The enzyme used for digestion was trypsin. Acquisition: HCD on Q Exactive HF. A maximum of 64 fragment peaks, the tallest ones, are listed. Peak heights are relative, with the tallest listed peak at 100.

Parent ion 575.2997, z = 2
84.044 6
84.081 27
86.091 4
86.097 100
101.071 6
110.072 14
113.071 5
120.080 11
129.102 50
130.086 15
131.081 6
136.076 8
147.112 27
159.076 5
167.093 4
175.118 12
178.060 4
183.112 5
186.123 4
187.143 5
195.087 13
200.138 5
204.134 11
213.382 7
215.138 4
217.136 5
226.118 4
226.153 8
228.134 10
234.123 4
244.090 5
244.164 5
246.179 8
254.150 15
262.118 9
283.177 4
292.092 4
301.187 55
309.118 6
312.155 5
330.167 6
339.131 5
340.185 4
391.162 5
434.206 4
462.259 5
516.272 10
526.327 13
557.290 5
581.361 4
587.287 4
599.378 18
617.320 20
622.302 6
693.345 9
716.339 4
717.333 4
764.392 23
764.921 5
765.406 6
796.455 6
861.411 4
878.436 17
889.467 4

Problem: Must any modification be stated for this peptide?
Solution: No.

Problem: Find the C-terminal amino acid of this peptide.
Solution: Lysine, written K.

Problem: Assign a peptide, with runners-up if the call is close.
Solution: GTINFTSQPGK
Probability correct: 99%
Next best: n/a

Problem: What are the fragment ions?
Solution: immonium Q-NH3 (84.044) | immonium K-NH3 (84.081) | immonium L/I (86.097) | immonium Q (101.071) | immonium F (120.080) | y1-H2O (129.102) | y1-NH3 (130.086) | a2 (131.081) | y1 (147.112) | b2 (159.076) | y2-H2O (186.123) | internal TI-CO (187.143) | internal IN-CO (200.138) | y2 (204.134) | internal TI (215.138) | internal QP (226.118) | internal IN (228.134) | internal NF-CO (234.123) | a3 (244.164) | b3-H2O (254.150) | internal NF (262.118) | y3-H2O (283.177) | y3 (301.187) | y5 (516.272) | y6 (617.320) | y7 (764.392) | y8-NH3 (861.411) | y8 (878.436)

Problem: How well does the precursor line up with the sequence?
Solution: The error is +2.0 ppm relative to the theoretical m/z of 575.2986.

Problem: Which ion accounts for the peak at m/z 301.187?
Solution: m/z 301.187 is assigned as y3, that is, the last 3 residues (PGK), charge 1+.

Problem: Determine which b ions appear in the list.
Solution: b2.